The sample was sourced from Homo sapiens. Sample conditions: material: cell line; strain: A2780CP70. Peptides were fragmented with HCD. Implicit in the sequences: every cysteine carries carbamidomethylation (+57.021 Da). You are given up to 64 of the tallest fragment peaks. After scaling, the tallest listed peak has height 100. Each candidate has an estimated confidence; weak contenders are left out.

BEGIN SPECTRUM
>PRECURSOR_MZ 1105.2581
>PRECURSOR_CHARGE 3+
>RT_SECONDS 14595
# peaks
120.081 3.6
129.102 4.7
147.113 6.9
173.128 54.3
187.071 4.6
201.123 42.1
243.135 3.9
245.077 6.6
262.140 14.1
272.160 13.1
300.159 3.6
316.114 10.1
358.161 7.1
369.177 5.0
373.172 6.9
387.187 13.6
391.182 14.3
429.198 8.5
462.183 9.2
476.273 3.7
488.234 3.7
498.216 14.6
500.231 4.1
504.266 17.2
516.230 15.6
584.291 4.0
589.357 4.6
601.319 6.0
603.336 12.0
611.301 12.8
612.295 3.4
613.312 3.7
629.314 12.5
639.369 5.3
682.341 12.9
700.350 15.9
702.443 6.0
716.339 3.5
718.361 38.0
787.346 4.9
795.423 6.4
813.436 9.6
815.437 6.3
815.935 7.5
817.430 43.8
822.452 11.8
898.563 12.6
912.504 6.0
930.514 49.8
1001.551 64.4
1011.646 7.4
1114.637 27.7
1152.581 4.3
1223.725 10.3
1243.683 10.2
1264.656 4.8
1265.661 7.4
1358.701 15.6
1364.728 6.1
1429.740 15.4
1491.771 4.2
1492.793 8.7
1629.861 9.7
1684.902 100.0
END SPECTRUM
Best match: (+43.01)-VGVGQVGMACAISILGKSLADELALVDVLEDK [good, 90%]
Matched intensity: 62%; Cleavages seen: 14 of 31; Protein match: L-lactate dehydrogenase B chain (LDHB, P07195); Protein positions: 27-58; Organism: Homo sapiens; Precursor neutral mass: 3312.752 Da; Order not fixed by the main ion series: V1-K17, S18-L19
Matched peaks:
129.10 y1-H2O
147.11 y1
173.13 internal IS-CO
187.07 internal AD
201.12 internal IS
243.14 internal EL
245.08 internal DE
262.14 y2
272.16 internal AIS
316.11 internal ADE
358.16 internal DEL
373.17 y3-H2O
387.19 internal SLAD
391.18 y3
429.20 internal LADE
504.27 y4
603.34 y5
700.35 y6-H2O
718.36 y6
815.44 y15++
815.94 y15++ isotope
817.43 y7
912.50 y8-H2O
930.51 y8
1001.55 y9
1114.64 y10
1243.68 y11
1358.70 y12
1429.74 y13
1629.86 y15